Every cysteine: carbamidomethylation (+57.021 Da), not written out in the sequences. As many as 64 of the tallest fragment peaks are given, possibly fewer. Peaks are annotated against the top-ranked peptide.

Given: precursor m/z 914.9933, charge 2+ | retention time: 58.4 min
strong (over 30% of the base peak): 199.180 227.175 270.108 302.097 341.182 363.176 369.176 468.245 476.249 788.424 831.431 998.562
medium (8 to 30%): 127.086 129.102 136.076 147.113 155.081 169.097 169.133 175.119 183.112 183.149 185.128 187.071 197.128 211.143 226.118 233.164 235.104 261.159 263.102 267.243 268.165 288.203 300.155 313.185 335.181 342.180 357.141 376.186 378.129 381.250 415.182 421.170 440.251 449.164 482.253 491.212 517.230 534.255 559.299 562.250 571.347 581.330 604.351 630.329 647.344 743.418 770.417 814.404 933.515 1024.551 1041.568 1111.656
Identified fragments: none made
Top hit: none found
Neutral mass: 1827.972 Da

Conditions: Protease used: trypsin. Spectra were acquired by HCD fragmentation.